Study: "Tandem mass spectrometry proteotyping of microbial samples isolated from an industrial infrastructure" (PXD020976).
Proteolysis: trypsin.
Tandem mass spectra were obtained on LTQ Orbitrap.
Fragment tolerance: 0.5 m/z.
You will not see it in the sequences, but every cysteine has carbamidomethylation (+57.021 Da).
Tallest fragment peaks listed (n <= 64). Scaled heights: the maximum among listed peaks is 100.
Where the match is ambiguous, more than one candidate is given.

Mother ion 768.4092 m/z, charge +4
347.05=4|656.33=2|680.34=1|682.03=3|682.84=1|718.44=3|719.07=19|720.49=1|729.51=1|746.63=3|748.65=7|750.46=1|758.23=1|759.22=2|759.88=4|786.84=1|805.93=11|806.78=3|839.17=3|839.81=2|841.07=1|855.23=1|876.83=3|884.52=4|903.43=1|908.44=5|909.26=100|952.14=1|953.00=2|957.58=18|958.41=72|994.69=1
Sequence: AQFPLVGDPTHALTNAFGVHIPEEGLALR
Match confidence: high
PTMs: none; Formula: C140H216N38O40; Theoretical neutral mass: 3069.6036 Da; Precursor error: +1.3 ppm; Backbone bonds with an ion: 5 of 28; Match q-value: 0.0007; Protein match: Alkyl hydroperoxide reductase C (ahpC, A0A1C0XPY9); Protein positions: 92-120; Measured neutral mass: 3069.608 Da
Labelled peaks: 909.26: y26+++; 719.07: y13++; 805.93: y23+++; 748.65: y21+++; 908.44: b9-NH3; 347.05: b3; 884.52: y8; 656.33: b6